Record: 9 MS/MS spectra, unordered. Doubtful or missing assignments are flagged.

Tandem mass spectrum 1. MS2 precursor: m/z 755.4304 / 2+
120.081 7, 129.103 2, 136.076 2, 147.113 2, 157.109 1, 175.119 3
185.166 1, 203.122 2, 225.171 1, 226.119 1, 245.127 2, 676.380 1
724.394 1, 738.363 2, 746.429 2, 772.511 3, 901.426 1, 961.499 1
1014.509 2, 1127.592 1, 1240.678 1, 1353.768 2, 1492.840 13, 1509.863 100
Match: unassigned

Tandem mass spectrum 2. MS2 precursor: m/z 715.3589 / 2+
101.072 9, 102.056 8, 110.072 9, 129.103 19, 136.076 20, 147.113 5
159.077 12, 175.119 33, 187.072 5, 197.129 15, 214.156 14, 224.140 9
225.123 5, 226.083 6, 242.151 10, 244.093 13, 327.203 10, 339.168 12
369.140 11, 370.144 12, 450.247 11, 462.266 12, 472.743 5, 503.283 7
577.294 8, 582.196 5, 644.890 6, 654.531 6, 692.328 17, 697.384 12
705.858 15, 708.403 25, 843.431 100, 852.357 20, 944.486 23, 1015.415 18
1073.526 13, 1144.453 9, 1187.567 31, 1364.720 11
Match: QLNETPSQEVQR picked at isotope +1 (probable)
PTMs: none; Share of listed intensity explained: 52%; Order not shown by the fragments: Q1-L2, P6-Q11
Annotation:
* 101.072 = a1
* 102.056 = E immonium
* 175.119 = y1
* 214.156 = a2
* 224.140 = b2-H2O
* 225.123 = b2-NH3
* 226.083 = internal NE-H2O
* 242.151 = b2
* 244.093 = internal NE
* 339.168 = b3-NH3
* 472.743 = y8++
* 705.858 = parent-H2O++
* 843.431 = y7
* 944.486 = y8
* 1073.526 = y9
* 1187.567 = y10

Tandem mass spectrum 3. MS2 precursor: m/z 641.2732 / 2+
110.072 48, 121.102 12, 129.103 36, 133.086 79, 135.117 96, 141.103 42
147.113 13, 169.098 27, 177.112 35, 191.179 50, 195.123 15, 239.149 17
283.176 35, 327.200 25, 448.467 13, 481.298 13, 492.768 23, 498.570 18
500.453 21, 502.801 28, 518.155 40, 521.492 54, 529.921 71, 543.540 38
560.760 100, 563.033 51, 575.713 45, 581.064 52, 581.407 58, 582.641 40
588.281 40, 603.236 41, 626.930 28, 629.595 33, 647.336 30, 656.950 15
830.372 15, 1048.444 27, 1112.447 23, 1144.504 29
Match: no confident match

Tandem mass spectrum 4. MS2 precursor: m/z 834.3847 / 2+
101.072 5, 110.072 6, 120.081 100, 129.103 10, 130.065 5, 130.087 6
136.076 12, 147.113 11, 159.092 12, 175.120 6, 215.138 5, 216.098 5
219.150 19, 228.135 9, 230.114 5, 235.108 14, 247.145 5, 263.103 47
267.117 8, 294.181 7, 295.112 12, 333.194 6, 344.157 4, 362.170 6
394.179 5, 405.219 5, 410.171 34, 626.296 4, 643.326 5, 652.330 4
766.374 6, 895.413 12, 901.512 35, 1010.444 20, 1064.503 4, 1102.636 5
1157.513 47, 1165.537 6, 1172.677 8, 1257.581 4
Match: FDFVFDENTQEFK picked at isotope +2 (probable)
PTMs: none; Share of listed intensity explained: 69%; Order not shown by the fragments: F1-D2, T9-E11
Annotation:
* 101.072 = Q immonium
* 120.081 = F immonium
* 129.103 = y1-H2O
* 130.087 = y1-NH3
* 147.113 = y1
* 216.098 = internal NT
* 219.150 = internal FV-CO
* 230.114 = internal TQ
* 235.108 = a2
* 247.145 = internal FV
* 263.103 = b2
* 294.181 = y2
* 344.157 = internal NTQ
* 362.170 = internal DFV
* 410.171 = b3
* 652.330 = y5
* 766.374 = y6
* 895.413 = y7
* 1010.444 = y8
* 1157.513 = y9

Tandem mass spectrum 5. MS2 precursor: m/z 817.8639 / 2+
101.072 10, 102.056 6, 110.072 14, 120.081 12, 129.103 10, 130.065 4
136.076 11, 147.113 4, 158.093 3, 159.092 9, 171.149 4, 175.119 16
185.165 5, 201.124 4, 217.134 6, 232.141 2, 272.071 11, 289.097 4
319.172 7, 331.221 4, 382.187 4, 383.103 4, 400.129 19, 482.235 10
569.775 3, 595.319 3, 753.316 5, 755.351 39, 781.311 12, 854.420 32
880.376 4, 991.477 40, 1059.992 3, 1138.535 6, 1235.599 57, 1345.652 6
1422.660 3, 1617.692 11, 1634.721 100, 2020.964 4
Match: C(cam)QQ(-nh3)PFHVC(cam)IYSGR (possible); or C(cam)Q(-nh3)QPFHVC(cam)IYSGR (unlikely)
Annotation (best match):
* 101.072 = Q immonium
* 110.072 = H immonium
* 120.081 = F immonium
* 136.076 = Y immonium
* 158.093 = y1-NH3
* 175.119 = y1
* 232.141 = y2
* 272.071 = b2-NH3
* 289.097 = b2
* 319.172 = y3
* 382.187 = internal PFH
* 383.103 = b3-NH3
* 400.129 = b3
* 482.235 = y4
* 569.775 = y9++
* 595.319 = y5
* 753.316 = a6
* 755.351 = y6
* 781.311 = b6
* 854.420 = y7
* 880.376 = b7
* 991.477 = y8
* 1235.599 = y10
* 1634.721 = parent

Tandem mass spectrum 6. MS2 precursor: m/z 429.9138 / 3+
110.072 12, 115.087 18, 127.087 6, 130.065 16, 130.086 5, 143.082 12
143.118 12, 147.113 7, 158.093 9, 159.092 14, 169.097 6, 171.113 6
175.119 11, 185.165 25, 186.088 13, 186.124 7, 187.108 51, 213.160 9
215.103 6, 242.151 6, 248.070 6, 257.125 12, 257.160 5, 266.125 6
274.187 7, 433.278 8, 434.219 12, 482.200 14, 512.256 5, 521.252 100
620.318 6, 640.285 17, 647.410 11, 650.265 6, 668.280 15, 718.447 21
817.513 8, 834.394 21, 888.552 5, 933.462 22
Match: DVNAAVATIK(cam)TK (likely)
Annotation:
* 130.086 = y1-NH3
* 147.113 = y1
* 187.108 = a2
* 215.103 = b2
* 242.151 = internal AAV
* 257.125 = internal NAA
* 433.278 = y3
* 647.410 = y5
* 718.447 = y6
* 817.513 = y7
* 888.552 = y8

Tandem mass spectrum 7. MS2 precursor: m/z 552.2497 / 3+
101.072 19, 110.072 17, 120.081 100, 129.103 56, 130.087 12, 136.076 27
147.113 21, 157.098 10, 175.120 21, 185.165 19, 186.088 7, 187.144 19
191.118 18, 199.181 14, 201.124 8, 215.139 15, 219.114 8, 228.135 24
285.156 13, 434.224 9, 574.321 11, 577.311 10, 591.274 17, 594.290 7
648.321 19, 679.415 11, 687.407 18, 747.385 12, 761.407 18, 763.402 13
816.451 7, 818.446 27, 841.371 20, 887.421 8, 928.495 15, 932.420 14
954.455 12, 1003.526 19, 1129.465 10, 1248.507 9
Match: FALGHTEMC(pam)GENFK (possible)
Annotation:
* 110.072 = H immonium
* 120.081 = F immonium
* 129.103 = y1-H2O
* 130.087 = y1-NH3
* 147.113 = y1
* 191.118 = a2
* 219.114 = b2
* 594.290 = y5
* 1129.465 = y9
* 1248.507 = y10-H2O

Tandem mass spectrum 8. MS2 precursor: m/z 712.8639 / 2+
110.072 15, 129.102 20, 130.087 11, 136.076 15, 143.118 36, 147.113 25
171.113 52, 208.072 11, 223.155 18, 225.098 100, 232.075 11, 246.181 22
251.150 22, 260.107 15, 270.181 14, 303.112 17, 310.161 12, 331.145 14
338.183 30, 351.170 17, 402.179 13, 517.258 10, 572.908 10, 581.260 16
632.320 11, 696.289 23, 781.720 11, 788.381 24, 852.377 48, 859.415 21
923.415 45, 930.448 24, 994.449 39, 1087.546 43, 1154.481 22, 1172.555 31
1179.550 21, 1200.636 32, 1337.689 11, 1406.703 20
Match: SHLTK(bio)QEEVK (probable)
PTMs: biotinylation on K5; Share of listed intensity explained: 36%; Order not shown by the fragments: T4-K5, Q6-E8
Annotation:
* 110.072 = H immonium
* 129.102 = y1-H2O
* 130.087 = y1-NH3
* 147.113 = y1
* 225.098 = b2
* 246.181 = y2
* 338.183 = b3
* 632.320 = y5
* 1087.546 = y7
* 1179.550 = b8
* 1200.636 = y8
* 1337.689 = y9

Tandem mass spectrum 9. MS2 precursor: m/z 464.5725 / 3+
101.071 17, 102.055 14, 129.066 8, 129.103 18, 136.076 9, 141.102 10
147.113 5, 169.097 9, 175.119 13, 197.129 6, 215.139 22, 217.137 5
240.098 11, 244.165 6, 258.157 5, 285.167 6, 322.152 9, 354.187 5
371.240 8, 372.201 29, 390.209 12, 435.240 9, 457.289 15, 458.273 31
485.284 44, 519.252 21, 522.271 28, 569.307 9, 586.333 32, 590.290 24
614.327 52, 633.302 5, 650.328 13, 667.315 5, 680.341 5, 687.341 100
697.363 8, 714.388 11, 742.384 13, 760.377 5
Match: RQSLEQQSLM(ox)R (confident)
PTMs: oxidation on M10; Share of listed intensity explained: 55%; Peptide ends: one end was not made by the enzyme; Order not shown by the fragments: R1-Q2
Annotation:
* 101.071 = Q immonium
* 102.055 = E immonium
* 175.119 = y1
* 258.157 = y2-CH4SO
* 285.167 = b2
* 322.152 = y2
* 354.187 = b3-H2O
* 371.240 = y3-CH4SO
* 372.201 = b3
* 435.240 = y3
* 457.289 = a4
* 458.273 = y4-CH4SO
* 485.284 = b4
* 522.271 = y4
* 586.333 = a5
* 614.327 = b5
* 633.302 = y5-NH3
* 650.328 = y5
* 714.388 = a6
* 742.384 = b6
* 760.377 = y6-H2O

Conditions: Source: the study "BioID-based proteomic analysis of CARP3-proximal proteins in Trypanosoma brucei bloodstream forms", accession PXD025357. The biological source of the sample is Trypanosoma brucei. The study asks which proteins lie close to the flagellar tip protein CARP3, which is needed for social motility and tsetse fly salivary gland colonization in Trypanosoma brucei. Proteolysis: trypsin. Acquisition was done on Q Exactive. Fragment m/z values are singly charged equivalents where a charge could be assigned, and as recorded otherwise.